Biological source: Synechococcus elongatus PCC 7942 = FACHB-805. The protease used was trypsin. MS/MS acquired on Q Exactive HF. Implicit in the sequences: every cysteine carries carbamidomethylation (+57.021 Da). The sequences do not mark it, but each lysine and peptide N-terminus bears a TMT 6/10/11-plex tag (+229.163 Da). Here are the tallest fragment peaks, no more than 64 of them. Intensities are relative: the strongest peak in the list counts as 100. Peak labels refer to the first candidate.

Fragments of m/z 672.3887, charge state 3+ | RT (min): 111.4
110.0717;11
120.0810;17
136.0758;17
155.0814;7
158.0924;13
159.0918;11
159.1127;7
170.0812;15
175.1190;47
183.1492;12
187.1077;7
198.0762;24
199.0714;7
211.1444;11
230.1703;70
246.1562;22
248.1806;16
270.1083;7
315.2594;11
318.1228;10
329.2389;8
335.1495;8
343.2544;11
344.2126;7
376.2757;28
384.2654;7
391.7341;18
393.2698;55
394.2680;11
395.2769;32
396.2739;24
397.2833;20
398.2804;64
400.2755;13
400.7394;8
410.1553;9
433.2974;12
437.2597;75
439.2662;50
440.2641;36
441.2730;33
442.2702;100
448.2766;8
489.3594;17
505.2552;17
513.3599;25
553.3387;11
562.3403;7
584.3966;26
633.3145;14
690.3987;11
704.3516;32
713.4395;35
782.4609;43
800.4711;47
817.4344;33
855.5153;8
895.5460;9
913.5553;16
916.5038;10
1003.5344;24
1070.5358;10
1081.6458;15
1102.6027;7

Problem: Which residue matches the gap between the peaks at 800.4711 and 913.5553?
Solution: They sit 113.0842 apart, and that matches leucine or isoleucine (L/I) (residue mass 113.0841).

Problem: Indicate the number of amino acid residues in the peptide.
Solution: Residue count: 17.

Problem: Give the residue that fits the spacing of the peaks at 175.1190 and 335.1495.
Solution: Measured gap 160.0305 versus residue mass 160.0306: a match to cysteine (C) with carbamidomethylation.

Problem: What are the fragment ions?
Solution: 175.12 y1; 335.15 y2; 505.26 y4; 633.31 y5; 704.35 y6; 817.43 y7; 916.50 y8; 1003.53 y9; 1102.60 y10; 329.24 b1; 400.28 b2; 513.36 b3; 584.40 b4; 713.44 b5; 800.47 b6; 913.56 b7; 158.09 y1-17; 318.12 y2-17; 782.46 b6-18; 895.55 b7-18; 1081.65 b9-18; 230.17 whole tag

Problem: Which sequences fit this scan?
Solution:
1. VALAESLVSVIAQGLCR, 99%

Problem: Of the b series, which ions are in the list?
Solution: b1, b2, b3, b4, b5, b6 and b7.

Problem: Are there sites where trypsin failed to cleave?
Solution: Zero missed sites.

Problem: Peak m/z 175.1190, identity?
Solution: The peak at m/z 175.1190 belongs to y1, i.e. the last residue (R), charge 1+.

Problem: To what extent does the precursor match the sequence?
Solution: The calculated value is m/z 672.3889, and the resulting error is -0.3 ppm.